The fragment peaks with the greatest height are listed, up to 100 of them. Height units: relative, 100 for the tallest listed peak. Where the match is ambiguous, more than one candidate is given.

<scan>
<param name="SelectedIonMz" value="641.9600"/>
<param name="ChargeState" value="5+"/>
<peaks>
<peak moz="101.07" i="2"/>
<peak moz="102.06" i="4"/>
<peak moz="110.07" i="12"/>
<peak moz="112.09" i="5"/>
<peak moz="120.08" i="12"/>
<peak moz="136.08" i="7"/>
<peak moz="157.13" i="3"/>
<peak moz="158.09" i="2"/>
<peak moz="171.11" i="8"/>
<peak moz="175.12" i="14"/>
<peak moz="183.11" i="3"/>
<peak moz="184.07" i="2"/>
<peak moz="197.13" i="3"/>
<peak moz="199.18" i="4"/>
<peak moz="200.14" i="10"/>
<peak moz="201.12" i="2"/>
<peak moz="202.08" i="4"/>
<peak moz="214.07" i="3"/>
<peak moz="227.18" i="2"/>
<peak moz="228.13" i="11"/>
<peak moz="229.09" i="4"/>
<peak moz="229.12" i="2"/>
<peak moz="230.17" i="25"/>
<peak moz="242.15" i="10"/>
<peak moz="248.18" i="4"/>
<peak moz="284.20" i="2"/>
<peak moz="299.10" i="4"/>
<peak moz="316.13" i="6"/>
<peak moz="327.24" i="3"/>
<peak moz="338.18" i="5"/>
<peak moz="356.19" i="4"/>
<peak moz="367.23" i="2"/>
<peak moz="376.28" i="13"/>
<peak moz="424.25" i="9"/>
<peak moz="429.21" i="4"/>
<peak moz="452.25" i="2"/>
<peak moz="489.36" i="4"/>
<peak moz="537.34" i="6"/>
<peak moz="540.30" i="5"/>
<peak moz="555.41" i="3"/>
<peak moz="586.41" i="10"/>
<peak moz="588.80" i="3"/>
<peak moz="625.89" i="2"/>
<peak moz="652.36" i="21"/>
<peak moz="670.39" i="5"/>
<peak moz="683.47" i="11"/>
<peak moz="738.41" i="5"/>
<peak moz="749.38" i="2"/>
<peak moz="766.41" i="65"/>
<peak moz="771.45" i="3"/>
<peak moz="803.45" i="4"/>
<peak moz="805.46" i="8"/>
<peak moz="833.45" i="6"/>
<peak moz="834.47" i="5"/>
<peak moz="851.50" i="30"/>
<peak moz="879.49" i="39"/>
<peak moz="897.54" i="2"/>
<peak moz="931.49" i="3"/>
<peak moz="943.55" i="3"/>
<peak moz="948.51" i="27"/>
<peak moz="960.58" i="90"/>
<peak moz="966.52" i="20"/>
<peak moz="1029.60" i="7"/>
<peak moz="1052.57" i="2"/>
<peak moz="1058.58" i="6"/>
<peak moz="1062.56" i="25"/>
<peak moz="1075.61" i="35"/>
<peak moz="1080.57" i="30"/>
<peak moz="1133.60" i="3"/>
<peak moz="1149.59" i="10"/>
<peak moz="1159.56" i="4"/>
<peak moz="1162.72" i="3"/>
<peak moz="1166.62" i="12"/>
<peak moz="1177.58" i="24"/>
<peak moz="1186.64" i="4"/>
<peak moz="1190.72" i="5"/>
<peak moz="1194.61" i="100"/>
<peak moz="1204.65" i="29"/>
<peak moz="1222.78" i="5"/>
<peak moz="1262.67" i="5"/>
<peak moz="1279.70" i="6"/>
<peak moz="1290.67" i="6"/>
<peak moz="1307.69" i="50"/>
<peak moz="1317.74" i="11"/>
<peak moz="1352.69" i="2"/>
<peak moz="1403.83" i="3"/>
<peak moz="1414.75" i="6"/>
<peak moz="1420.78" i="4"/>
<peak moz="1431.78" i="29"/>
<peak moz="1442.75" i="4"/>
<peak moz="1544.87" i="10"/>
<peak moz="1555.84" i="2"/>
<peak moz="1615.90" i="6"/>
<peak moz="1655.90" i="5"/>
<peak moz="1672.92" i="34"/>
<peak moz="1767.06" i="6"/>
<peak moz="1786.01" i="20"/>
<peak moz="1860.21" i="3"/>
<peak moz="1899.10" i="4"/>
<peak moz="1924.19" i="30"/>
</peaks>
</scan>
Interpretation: (tmt)-GHLDNISNNLLIGAINIEN(deam)GK(tmt)ANSVR
Probability correct: 95%
Alternative assignments: none in contention
Monoisotopic mass: 3204.7621 Da | Share of listed intensity explained: 80% | Bonds covered: 19 of 25 | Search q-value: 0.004 | Protein's organism: Homo sapiens | Precursor neutral mass: 3204.764 Da | Stretches of unproven order: G1-H2, G20-V25
What each peak is:
y1 +R	175.12
y7	960.58
y8 +N(deam)	1075.61
y9 +E	1204.65
y10 +I	1317.74
y11 +N	1431.78
y12 +I	1544.87
y13 +A	1615.90
y14 +G	1672.92
y15 +I	1786.01
y16 +L	1899.10
b2 +(tmt)-GH	424.25
b3 +L	537.34
b4 +D	652.36
b5 +N	766.41
b6 +I	879.49
b7 +S	966.52
b8 +N	1080.57
b9 +N	1194.61
b10 +L	1307.69
b11 +L	1420.78
y1-NH3	158.09
y7-NH3	943.55
y8-NH3	1058.58
y9-H2O	1186.64
y11-NH3	1414.75
y14-NH3	1655.90
b5-NH3	749.38
b7-H2O	948.51
b8-H2O	1062.56
b9-NH3	1177.58
b9-H2O²⁺	588.80
b10-NH3	1290.67
a5	738.41
a6	851.50
a8	1052.57
a9	1166.62
a10	1279.70
internal IG	171.11
internal IS-H2O	183.11
internal SN-H2O	184.07
internal LL-CO	199.18
internal NI-CO	200.14
internal IS	201.12
internal SN	202.08
internal LL	227.18
internal NI	228.13
internal NN	229.09
internal LD	229.12
internal IGA	242.15
internal LIG	284.20
internal SNN	316.13
internal GAIN	356.19
internal NISN	429.21
imm E	102.06
imm H	110.07
imm R-NH3	112.09
intact tag	230.17

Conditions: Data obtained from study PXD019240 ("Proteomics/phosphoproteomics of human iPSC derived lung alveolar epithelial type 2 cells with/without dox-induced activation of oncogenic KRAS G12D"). The biological material was derived from Homo sapiens. Sample details: strain: iPSC line with NKX2-1 GFP and SFTPC tdTomato reporters; material: iPSC-derived alveolar epithelial type 2 cells; genotype: doxycycline-inducible KRAS G12D in AAVS1; extract: whole proteome; tmt mix: doxycycline vs vehicle. The sample was digested using trypsin. Mass spectrometer: Q Exactive HF-X. Processing: isotope clusters collapsed and converted to charge 1; other peaks left as measured.